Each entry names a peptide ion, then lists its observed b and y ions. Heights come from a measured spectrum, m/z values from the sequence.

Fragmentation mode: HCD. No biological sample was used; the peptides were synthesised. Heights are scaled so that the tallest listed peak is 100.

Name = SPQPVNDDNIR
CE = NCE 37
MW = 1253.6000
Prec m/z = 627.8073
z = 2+
- 175.119 (int. 12) <y1>
- 185.092 (int. 14) <b2>
- 288.203 (int. 3) <y2>
- 313.151 (int. 9) <b3>
- 402.246 (int. 24) <y3>
- 471.736 (int. 5) <y8 2+>
- 517.273 (int. 21) <y4>
- 632.300 (int. 8) <y5>
- 746.343 (int. 23) <y6>
- 845.411 (int. 14) <y7>
- 942.464 (int. 100) <y8>
- 1070.522 (int. 5) <y9>

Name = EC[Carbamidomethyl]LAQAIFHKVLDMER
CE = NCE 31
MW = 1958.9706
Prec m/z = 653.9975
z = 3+
- 175.119 (int. 15) <y1>
- 290.081 (int. 26) <b2>
- 304.162 (int. 2) <y2>
- 403.165 (int. 2) <b3>
- 435.202 (int. 11) <y3>
- 445.742 (int. 6) <y7 2+>
- 514.271 (int. 13) <y8 2+>
- 550.229 (int. 7) <y4>
- 587.805 (int. 19) <y9 2+>
- 644.348 (int. 18) <y10 2+>
- 663.313 (int. 17) <y5>
- 679.866 (int. 49) <y11 2+>
- 743.895 (int. 49) <y12 2+>
- 762.381 (int. 30) <y6>
- 763.395 (int. 8) <b13 2+>
- 779.414 (int. 100) <y13 2+>
- 835.956 (int. 75) <y14 2+>
- 890.476 (int. 13) <y7>
- 915.971 (int. 2) <y15 2+>
- 1027.535 (int. 10) <y8>
- 1174.604 (int. 11) <y9>

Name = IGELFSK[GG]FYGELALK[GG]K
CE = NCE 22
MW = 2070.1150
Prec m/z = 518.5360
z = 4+
- 147.113 (int. 2) <y1>
- 171.113 (int. 4) <b2>
- 251.671 (int. 3) <y3 2+>
- 287.190 (int. 7) <y4 2+>
- 300.155 (int. 10) <b3>
- 343.732 (int. 7) <y5 2+>
- 389.251 (int. 10) <y2>
- 394.889 (int. 1) <y9 3+>
- 413.239 (int. 7) <b4>
- 436.764 (int. 5) <y7 2+>
- 445.243 (int. 2) <b7 2+>
- 475.601 (int. 1) <y10 3+>
- 502.335 (int. 27) <y3>
- 504.612 (int. 4) <y11 3+>
- 518.295 (int. 28) <y8 2+>
- 518.777 (int. 100) <b8 2+>
- 553.635 (int. 2) <y12 3+>
- 560.308 (int. 7) <b5>
- 573.372 (int. 27) <y4>
- 591.330 (int. 3) <y13 3+>
- 591.830 (int. 11) <y9 2+>
- 600.308 (int. 2) <b9 2+>
- 628.819 (int. 1) <b10 2+>
- 634.344 (int. 4) <y14 3+>
- 647.340 (int. 4) <b6>
- 653.351 (int. 26) <y15 3+>
- 686.456 (int. 7) <y5>
- 693.340 (int. 19) <b11 2+>
- 712.898 (int. 3) <y10 2+>
- 749.882 (int. 8) <b12 2+>
- 756.414 (int. 6) <y11 2+>
- 785.401 (int. 2) <b13 2+>
- 815.499 (int. 1) <y6>
- 829.949 (int. 5) <y12 2+>
- 872.520 (int. 3) <y7>
- 886.491 (int. 3) <y13 2+>
- 889.478 (int. 2) <b7>
- 1036.546 (int. 2) <b8>

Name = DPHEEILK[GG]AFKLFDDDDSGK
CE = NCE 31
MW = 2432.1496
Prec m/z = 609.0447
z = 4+
- 147.113 (int. 10) <y1>
- 204.134 (int. 5) <y2>
- 213.087 (int. 7) <b2>
- 291.166 (int. 33) <y3>
- 350.146 (int. 5) <b3>
- 376.141 (int. 2) <y7 2+>
- 406.193 (int. 12) <y4>
- 449.675 (int. 10) <y8 2+>
- 474.917 (int. 3) <b11 3+>
- 479.188 (int. 2) <b4>
- 512.612 (int. 4) <b12 3+>
- 521.220 (int. 23) <y5>
- 561.635 (int. 11) <b13 3+>
- 599.977 (int. 7) <b14 3+>
- 608.231 (int. 7) <b5>
- 636.247 (int. 42) <y6>
- 638.320 (int. 3) <b15 3+>
- 652.330 (int. 3) <y16 3+>
- 676.662 (int. 3) <b16 3+>
- 679.317 (int. 3) <y12 2+>
- 711.872 (int. 11) <b11 2+>
- 721.315 (int. 15) <b6>
- 741.031 (int. 19) <y18 3+>
- 751.274 (int. 100) <y7>
- 768.414 (int. 7) <b12 2+>
- 800.386 (int. 9) <y13 2+>
- 834.399 (int. 9) <b7>
- 841.949 (int. 4) <b13 2+>
- 856.928 (int. 4) <y14 2+>
- 898.342 (int. 59) <y8>
- 1011.427 (int. 15) <y9>

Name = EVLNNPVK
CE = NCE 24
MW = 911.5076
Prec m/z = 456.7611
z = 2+
- 147.113 (int. 21) <y1>
- 229.118 (int. 14) <b2>
- 246.181 (int. 4) <y2>
- 342.706 (int. 32) <y6 2+>
- 343.234 (int. 28) <y3>
- 392.240 (int. 2) <y7 2+>
- 457.277 (int. 35) <y4>
- 571.320 (int. 76) <y5>
- 684.404 (int. 100) <y6>
- 783.472 (int. 3) <y7>

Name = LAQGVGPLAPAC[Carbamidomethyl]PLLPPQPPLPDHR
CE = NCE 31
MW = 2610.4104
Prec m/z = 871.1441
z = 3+
- 175.119 (int. 10) <y1>
- 185.128 (int. 6) <b2>
- 312.178 (int. 64) <y2>
- 313.187 (int. 14) <b3>
- 370.208 (int. 9) <b4>
- 416.227 (int. 11) <y7 2+>
- 469.277 (int. 9) <b5>
- 524.258 (int. 7) <y4>
- 526.298 (int. 3) <b6>
- 528.783 (int. 2) <y9 2+>
- 577.309 (int. 60) <y10 2+>
- 623.351 (int. 3) <b7>
- 734.394 (int. 6) <y6>
- 736.435 (int. 3) <b8>
- 738.920 (int. 2) <y13 2+>
- 807.472 (int. 17) <b9>
- 831.447 (int. 37) <y7>
- 902.980 (int. 5) <y16 2+>
- 938.499 (int. 2) <y17 2+>
- 959.506 (int. 3) <y8>
- 975.562 (int. 5) <b11>
- 1043.567 (int. 4) <y19 2+>
- 1056.558 (int. 19) <y9>
- 1072.078 (int. 5) <y20 2+>
- 1121.612 (int. 2) <y21 2+>
- 1135.593 (int. 13) <b12>
- 1150.123 (int. 3) <y22 2+>
- 1153.611 (int. 100) <y10>
- 1232.646 (int. 1) <b13>
- 1266.695 (int. 6) <y11>
- 1345.730 (int. 2) <b14>
- 1458.814 (int. 2) <b15>
- 1476.832 (int. 11) <y13>
- 1804.953 (int. 6) <y16>